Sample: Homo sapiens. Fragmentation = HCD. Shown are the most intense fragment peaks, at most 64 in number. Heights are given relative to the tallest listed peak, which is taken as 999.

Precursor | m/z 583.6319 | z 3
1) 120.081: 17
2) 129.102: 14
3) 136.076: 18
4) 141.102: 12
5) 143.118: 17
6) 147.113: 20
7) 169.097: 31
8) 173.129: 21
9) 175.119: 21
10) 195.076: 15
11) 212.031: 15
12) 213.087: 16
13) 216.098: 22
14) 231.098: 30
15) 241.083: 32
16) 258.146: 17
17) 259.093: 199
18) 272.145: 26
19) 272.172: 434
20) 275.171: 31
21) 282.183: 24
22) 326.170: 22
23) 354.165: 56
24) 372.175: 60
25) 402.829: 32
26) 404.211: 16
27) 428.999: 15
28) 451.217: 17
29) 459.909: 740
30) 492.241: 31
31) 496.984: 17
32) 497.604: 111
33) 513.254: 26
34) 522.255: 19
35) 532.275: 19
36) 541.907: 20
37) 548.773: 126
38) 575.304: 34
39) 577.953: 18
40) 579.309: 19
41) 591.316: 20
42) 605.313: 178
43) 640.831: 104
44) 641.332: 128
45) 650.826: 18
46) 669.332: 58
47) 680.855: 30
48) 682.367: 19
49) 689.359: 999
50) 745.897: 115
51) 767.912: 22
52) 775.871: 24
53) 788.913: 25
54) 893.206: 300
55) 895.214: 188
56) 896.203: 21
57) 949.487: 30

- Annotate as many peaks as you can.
    129.102 y1-18
  141.102 int(PA-28)
  147.113 y1
  169.097 int(PA)
  231.098 a2
  241.083 b2-18
  258.146 y2-17
  259.093 b2
  275.171 y2
  282.183 int(LPA)
  326.170 y5-18(2+)
  354.165 b3-18
  372.175 b3
  404.211 y3
  451.217 b4-18
  459.909 y12(3+)
  497.604 y13(3+)
  513.254 y8(2+)
  522.255 b5-18
  532.275 y4
  548.773 y9(2+)
  577.953 prec-17(3+)
  605.313 y10(2+)
  640.831 y11(2+)
  641.332 y11(2+) isotope
  669.332 y5
  680.855 y12-17(2+)
  689.359 y12(2+)
  745.897 y13(2+)

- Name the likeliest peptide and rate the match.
  Q(+0.98)ELPALAENLHQEQK, confident, 99%